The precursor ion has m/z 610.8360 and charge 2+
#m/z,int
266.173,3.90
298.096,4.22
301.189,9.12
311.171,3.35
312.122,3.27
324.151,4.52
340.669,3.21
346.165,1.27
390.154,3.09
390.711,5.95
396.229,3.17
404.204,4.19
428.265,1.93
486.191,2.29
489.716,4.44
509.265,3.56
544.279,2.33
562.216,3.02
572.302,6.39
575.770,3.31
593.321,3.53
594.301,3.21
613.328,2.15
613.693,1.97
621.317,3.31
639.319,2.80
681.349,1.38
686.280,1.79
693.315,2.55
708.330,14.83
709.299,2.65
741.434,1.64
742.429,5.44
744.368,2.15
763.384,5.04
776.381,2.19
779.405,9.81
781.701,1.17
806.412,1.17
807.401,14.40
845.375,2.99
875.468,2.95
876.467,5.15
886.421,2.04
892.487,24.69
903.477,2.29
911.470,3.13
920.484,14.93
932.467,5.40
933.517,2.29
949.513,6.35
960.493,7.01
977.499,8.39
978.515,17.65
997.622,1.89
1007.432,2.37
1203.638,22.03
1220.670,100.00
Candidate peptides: {"RHWGGNVLGPK": "99%"}
Calculated monoisotopic mass: 1219.6574 Da
Share of listed intensity explained: 57%
Cleavages seen: 6 of 10
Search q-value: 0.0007
Protein match: Large ribosomal subunit protein eL8 (Rpl7a, P12970)
Position in protein: 235-245
Measured neutral mass: 1219.657 Da
Order not shown by the fragments: R1-W3, P10-K11
Matched peaks:
ion	m/z
y3	301.189
y8	741.434
b5	594.301
b6	708.330
b7	807.401
b7 2+	404.204
b8	920.484
b9	977.499
b9-NH3	960.493
a2	266.173
a7	779.405
a8	892.487
a9	949.513
parent	1220.670

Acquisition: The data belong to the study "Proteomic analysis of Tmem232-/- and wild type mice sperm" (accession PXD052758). Taxon: Mus musculus. The sample: material: sperm from caudal epididymis; time: 8 weeks old; multiplexed genotypes: Tmem232 knockout and wild type. Peptides were produced with trypsin as the protease. Instrument | timsTOF Pro. Note that fragments of known charge are reported as if singly charged.